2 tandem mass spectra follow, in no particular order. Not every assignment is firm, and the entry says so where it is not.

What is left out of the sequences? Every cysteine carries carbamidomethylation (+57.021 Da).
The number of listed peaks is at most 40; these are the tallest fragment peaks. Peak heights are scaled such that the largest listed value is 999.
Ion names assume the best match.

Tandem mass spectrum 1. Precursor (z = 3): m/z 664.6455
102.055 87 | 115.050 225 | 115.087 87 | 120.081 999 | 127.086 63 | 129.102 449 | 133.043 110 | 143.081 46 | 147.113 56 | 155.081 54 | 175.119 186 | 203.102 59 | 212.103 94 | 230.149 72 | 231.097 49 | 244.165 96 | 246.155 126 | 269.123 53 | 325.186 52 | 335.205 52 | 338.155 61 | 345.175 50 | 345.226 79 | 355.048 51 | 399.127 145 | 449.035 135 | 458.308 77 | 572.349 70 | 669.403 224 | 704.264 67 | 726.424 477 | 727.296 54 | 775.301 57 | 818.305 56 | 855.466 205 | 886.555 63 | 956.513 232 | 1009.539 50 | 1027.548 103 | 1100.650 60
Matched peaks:
| m/z | ion |
|---|---|
| 102.055 | Imm-E |
| 115.050 | b1 |
| 120.081 | Imm-F |
| 127.086 | internal GP-CO |
| 133.043 | Imm-C(cam) |
| 155.081 | internal GP |
| 175.119 | y1 |
| 203.102 | internal TE-CO |
| 212.103 | internal PN |
| 231.097 | internal TE |
| 246.155 | y2 |
| 269.123 | internal GPN |
| 325.186 | internal PNL |
| 335.205 | y6²⁺ |
| 345.226 | y3 |
| 458.308 | y4 |
| 572.349 | y5 |
| 669.403 | y6 |
| 726.424 | y7 |
| 818.305 | b7 |
| 855.466 | y8 |
| 956.513 | y9 |
| 1009.539 | y10-H2O |
| 1027.548 | y10 |
Call: [Carbamyl]-AADKDNCFATEGPNLVAR [moderate, 70%]
Observed mass: 1990.915 Da

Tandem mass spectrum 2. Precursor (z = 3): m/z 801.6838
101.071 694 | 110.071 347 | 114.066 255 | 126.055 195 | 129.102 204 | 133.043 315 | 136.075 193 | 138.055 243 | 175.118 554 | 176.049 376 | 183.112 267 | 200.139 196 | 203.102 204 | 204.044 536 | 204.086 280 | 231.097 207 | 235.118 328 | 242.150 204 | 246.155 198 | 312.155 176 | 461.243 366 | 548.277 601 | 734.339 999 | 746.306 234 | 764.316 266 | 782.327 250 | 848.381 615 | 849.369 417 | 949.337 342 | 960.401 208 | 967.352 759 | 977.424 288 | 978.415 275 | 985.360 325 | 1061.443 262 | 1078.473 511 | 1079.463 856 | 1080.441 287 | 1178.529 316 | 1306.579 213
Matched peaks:
| m/z | ion |
|---|---|
| 101.071 | Imm-Q |
| 110.071 | Imm-H |
| 133.043 | Imm-C(cam) |
| 175.118 | y1 |
| 176.049 | a1 |
| 203.102 | internal TT |
| 204.044 | b1 |
| 231.097 | internal TE |
| 235.118 | internal PH |
| 242.150 | internal IQ |
| 246.155 | y2 |
| 461.243 | y4 |
| 548.277 | y5 |
| 734.339 | y7 |
| 848.381 | y8 |
| 960.401 | y9-NH3 |
| 967.352 | b8-H2O |
| 977.424 | y9 |
| 985.360 | b8 |
| 1061.443 | y10-NH3 |
| 1078.473 | y10 |
| 1080.441 | b9-H2O |
Call: [Carbamyl]-CPHTEDTTIQVTENGESSQAR [moderate, 80%]
Observed mass: 2402.030 Da

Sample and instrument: Sample from Rattus norvegicus. The digesting enzyme was trypsin.